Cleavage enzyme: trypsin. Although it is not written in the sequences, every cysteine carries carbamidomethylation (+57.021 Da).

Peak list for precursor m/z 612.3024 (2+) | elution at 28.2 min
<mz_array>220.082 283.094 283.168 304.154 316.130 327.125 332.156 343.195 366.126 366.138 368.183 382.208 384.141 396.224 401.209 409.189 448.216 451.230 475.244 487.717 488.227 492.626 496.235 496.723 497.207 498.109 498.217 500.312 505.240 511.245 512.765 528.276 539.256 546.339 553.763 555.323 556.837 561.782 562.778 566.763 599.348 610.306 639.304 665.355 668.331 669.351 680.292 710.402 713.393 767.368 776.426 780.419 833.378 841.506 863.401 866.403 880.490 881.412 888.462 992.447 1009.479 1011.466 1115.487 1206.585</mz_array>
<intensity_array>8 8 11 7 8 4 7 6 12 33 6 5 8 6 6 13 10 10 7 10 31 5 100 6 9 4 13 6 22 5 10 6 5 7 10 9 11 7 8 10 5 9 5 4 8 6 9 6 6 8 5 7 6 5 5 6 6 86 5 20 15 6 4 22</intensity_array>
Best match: TLQGGGTLSMMK
Probability: 99%
Modified residues: none
Elemental formula: C50H90N14O17S2
Backbone bonds with an ion: 5 of 11
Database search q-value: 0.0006
Order not shown by the fragments: G6-S9, M10-K12
Peak labels: 343.20 (b(3)+), 382.21 (b(4)-H2O+), 409.19 (y(3)+), 496.24 (y(10)-H2O++), 496.72 (y(10)-NH3++), 505.24 (y(10)++), 561.78 (y(11)++), 767.37 (y(7)+), 863.40 (y(9)-H2O+), 881.41 (y(9)+), 992.45 (y(10)-NH3+), 1009.48 (y(10)+)